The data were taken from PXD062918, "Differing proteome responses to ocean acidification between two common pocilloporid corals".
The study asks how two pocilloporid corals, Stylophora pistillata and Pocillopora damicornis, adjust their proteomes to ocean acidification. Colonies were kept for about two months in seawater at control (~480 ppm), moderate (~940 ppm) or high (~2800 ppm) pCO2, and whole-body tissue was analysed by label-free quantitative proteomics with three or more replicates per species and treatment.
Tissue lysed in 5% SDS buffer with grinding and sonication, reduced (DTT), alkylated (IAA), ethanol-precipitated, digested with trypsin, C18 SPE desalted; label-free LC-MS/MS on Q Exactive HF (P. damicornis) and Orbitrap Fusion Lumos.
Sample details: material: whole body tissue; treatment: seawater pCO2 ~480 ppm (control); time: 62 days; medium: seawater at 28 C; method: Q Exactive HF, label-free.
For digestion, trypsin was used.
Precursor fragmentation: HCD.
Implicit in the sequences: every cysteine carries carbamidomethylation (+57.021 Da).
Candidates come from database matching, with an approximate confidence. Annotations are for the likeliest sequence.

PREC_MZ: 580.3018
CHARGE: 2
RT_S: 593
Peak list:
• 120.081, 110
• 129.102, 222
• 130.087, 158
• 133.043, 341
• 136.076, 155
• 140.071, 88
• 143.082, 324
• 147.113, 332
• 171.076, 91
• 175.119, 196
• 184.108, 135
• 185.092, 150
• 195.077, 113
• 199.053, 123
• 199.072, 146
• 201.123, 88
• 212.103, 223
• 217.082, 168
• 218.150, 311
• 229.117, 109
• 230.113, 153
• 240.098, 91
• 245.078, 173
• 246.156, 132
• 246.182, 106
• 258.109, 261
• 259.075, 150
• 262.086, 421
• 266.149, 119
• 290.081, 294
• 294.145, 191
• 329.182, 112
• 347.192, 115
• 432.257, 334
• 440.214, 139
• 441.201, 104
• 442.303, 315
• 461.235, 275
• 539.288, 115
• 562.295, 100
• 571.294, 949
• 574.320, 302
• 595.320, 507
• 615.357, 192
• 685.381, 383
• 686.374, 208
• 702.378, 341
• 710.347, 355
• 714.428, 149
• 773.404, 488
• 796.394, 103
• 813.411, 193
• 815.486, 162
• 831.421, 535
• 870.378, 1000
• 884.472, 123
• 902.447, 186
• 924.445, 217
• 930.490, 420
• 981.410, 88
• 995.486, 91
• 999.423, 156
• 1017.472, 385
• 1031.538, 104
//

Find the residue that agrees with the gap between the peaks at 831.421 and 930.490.
They sit 99.069 apart, and that matches valine (V) (residue mass 99.068).

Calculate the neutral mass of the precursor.
1158.589 Da; that is (m/z − 1.00728) times 2.

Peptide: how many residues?
It has 10 residues.

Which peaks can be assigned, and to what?
129.102 is y1-H2O, 130.087 is y1-NH3, 147.113 is y1, 201.123 is y2-NH3, 212.103 is b2-H2O, 218.150 is y2, 230.113 is b2, 329.182 is b3, 347.192 is y3, 440.214 is b4-H2O, 441.201 is b4-NH3, 461.235 is y4, 571.294 is p-H2O++, 574.320 is y5, 702.378 is y6, 813.411 is b7, 831.421 is y7, 924.445 is b8-H2O, 930.490 is y8, 995.486 is b9-H2O, 1031.538 is y9

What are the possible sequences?
#1 QTVEQLNEAK 99%

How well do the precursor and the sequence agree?
With a calculated m/z of 580.3013, the error comes to +0.8 ppm.

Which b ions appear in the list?
b2, b3 and b7.

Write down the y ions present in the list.
y1, y2, y3, y4, y5, y6, y7, y8 and y9.

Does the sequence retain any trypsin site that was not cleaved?
The peptide contains none.